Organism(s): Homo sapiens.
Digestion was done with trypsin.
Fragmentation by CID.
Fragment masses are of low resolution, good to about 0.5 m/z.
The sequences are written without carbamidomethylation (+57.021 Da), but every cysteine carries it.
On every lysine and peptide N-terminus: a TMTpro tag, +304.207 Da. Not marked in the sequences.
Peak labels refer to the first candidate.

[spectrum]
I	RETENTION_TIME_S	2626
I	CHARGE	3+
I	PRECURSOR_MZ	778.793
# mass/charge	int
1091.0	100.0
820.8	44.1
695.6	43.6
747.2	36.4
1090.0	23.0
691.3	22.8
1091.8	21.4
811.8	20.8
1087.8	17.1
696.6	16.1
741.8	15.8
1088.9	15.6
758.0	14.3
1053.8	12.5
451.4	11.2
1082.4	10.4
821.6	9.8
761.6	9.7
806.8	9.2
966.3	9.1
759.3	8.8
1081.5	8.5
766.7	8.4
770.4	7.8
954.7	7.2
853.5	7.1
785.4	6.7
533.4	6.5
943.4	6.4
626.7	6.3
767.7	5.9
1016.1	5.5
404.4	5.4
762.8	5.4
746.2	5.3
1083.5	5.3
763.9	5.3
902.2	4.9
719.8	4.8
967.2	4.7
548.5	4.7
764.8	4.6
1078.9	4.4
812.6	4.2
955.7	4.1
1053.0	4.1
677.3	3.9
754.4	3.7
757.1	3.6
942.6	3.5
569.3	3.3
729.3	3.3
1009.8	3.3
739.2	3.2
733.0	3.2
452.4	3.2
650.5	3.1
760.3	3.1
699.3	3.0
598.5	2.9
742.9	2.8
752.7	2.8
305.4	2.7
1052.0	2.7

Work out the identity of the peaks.
mz,ion
451.4,y1 +K
598.5,y2 +F
695.6,y3 +P
766.7,y4 +A
853.5,y5 +S
954.7,y6 +T
966.3,y12^2
404.4,b1 +V
533.4,b2 +E
626.7,b6^2
691.3,b7^2 +E
741.8,b8^2 +T
820.8,b10^2 +SA
942.6,b12^2 +PF
806.8,y9-H2O^2
811.8,b10-H2O^2
452.4,y1 isotope
696.6,y3 isotope
955.7,y6 isotope

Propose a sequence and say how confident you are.
VEATKNETSAPFK
Match probability: 0.99

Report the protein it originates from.
Bifunctional glutamate/proline--tRNA ligase (EPRS1, P07814), residues 721 to 733.

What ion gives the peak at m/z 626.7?
The ion observed at m/z 626.7 is b6^2. It represents the first 6 residues (VEATKN), charge 2+.